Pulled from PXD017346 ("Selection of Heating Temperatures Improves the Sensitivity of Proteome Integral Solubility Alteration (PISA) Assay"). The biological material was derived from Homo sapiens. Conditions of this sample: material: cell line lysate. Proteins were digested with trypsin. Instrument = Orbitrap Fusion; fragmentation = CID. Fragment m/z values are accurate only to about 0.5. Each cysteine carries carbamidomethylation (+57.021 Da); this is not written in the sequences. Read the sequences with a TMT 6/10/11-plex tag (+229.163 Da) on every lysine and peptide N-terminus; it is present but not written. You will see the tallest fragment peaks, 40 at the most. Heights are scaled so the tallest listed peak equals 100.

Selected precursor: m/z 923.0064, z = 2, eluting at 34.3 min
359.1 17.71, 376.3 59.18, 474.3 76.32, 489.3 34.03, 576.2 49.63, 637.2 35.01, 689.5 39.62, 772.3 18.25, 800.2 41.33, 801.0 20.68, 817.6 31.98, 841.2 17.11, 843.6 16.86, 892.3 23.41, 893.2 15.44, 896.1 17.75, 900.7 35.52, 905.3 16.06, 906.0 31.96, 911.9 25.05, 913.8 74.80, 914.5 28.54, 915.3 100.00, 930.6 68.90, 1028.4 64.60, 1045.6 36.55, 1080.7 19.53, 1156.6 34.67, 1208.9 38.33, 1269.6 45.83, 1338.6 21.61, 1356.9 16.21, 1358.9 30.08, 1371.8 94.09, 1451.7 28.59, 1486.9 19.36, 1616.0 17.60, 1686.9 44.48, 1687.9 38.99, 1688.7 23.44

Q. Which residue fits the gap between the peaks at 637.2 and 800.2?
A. Between the peaks lies a gap of 163.0, matching tyrosine (Y), for which the residue mass is 163.1.

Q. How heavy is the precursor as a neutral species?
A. 1843.998 Da, from (m/z − 1.00728) × 2.

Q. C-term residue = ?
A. K, lysine.

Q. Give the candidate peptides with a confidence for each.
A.
#1 EDYYDIQLSIK	confident

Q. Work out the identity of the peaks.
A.
mz,ion
376.3,y1
489.3,y2
576.2,y3
689.5,y4
817.6,y5
930.6,y6
1045.6,y7
1208.9,y8
1371.8,y9
1486.9,y10
359.1,b1
474.3,b2
637.2,b3
800.2,b4
915.3,b5
1028.4,b6
1156.6,b7
1269.6,b8
1338.6,b9-H2O
1451.7,b10-H2O
772.3,a4
913.8,parent-H2O++
801.0,b4 M+1

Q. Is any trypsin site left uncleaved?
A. None present.

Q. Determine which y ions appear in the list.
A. y1, y2, y3, y4, y5, y6, y7, y8, y9 and y10.